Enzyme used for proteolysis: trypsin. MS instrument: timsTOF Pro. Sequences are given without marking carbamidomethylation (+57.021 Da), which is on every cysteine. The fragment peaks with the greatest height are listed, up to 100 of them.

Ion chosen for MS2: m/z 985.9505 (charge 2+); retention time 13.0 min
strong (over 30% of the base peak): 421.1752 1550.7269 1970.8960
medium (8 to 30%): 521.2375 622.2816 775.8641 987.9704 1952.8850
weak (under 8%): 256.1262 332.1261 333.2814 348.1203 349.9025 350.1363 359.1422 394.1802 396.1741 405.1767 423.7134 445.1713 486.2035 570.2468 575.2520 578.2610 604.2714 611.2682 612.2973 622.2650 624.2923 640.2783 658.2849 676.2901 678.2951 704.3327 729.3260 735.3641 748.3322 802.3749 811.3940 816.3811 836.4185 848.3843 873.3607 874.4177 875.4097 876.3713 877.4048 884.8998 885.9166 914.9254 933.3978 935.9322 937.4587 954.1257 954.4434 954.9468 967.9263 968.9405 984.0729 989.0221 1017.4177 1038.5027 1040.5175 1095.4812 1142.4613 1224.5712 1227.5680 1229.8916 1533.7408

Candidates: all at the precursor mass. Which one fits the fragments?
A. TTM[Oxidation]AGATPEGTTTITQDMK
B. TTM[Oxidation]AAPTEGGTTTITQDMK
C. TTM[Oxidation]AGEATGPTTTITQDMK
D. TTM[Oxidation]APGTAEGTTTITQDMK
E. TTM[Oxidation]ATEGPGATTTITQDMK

Answer: D

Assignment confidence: near certain, 99%
Fragment matches: internal PGT 256.1262 | b3-H2O 332.1261 | b3 350.1363 | b4 421.1752 | y4 521.2375 | b6 575.2520 | y5-H2O 604.2714 | b7-CH4SO 612.2973 | y5 622.2816 | b7-H2O 658.2849 | b7 676.2901 | b8-H2O 729.3260 | y6 735.3641 | y15(2+) 775.8641 | y16-H2O(2+) 802.3749 | y16(2+) 811.3940 | y7 836.4185 | b9 876.3713 | y17(2+) 884.8998 | b10 933.3978 | y8 937.4587 | y9 1038.5027 | y11 1224.5712 | y15 1550.7269 | precursor 1970.8960